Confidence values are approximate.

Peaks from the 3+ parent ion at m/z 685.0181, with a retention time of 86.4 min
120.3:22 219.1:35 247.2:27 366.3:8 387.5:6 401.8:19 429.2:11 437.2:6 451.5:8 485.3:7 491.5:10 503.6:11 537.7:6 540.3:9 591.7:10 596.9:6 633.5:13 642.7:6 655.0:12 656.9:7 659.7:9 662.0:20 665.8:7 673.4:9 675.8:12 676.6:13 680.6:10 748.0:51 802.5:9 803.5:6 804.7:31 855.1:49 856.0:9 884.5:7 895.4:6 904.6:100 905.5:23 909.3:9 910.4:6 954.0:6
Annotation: 120.3 [imm F]; 662.0 [y14 2+]; 401.8 [b9 2+]; 633.5 [y7]; 802.5 [b9]; 451.5 [b10 2+]; 366.3 [b8 2+]; 954.0 [b21 2+]; 537.7 [b12 2+]
Best candidate: GHPDPGAVAVATAFEALASGSK
Probability correct: 90%
Calculated monoisotopic mass: 2052.0276 Da
Precursor neutral mass: 2052.032 Da
Order not fixed by the main ion series: G1-V8, A11-T12, A13-E15, A16-S21

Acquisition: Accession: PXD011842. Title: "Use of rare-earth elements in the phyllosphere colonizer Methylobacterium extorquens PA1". The sample is from Methylorubrum extorquens PA1. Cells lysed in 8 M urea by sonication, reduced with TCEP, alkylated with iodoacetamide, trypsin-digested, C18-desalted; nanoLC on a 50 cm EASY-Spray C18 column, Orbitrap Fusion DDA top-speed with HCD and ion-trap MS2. Sample conditions: strain: PA1; material: bacterial cells; setting: in planta (Arabidopsis thaliana phyllosphere). The proteins were cleaved with trypsin. The instrument was Orbitrap Fusion, and the fragmentation method was HCD. The fragment scans are low resolution (about ±0.5 m/z).